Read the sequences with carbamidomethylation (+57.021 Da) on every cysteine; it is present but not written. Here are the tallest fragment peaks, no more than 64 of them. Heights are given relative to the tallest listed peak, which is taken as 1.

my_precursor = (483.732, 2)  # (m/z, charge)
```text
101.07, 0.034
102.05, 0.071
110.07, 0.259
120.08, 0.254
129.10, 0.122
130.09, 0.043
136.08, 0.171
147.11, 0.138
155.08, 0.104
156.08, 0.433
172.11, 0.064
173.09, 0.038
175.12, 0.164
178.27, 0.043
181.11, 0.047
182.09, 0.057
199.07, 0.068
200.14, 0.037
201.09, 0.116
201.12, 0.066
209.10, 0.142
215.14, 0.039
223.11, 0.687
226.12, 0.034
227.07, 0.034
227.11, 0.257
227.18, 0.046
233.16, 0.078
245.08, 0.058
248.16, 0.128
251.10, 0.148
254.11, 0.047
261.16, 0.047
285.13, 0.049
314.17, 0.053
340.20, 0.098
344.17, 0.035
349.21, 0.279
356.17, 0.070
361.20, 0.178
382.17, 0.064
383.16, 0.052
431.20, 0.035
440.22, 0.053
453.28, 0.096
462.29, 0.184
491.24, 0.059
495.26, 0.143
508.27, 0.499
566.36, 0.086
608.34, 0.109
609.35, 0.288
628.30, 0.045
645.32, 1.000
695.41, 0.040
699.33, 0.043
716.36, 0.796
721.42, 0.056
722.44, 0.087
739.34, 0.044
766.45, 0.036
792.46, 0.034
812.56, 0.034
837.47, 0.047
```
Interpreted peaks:
m/z 175.12: y1
m/z 361.20: y2
m/z 508.27: y3
m/z 645.32: y4
m/z 716.36: y5
m/z 440.22: y6 2+
m/z 251.10: b2
m/z 344.17: y2-NH3
m/z 491.24: y3-NH3
m/z 628.30: y4-NH3
m/z 699.33: y5-NH3
m/z 223.11: a2
m/z 181.11: internal-AH-CO
m/z 209.10: internal-AH
m/z 285.13: internal-HF
m/z 356.17: internal-AHF
m/z 110.07: immonium H
m/z 120.08: immonium F
m/z 136.08: immonium Y
Rank 1: SYAHFWR, confident
Elemental formula: C47H59N13O10
Intensity explained: 54%
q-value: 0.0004
Source protein: NADH dehydrogenase [ubiquinone] 1 alpha subcomplex subunit 9, mitochondrial (g.19242, A0A1B6FU20)
Residues: 241-247
Observed mass: 965.449 Da
Residues the ladder does not order: none

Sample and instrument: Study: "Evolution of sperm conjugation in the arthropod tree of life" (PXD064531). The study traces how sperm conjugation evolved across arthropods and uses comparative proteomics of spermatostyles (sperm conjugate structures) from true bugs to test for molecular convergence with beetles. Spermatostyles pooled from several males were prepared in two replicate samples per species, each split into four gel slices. The sample: organism: Cuerna striata; material: spermatostyles (pooled from several males); extract: SDS-PAGE gel slice, in-gel tryptic digest; fraction: gel slice 3. For digestion, trypsin was used. Tandem mass spectra were obtained on Orbitrap Fusion Lumos.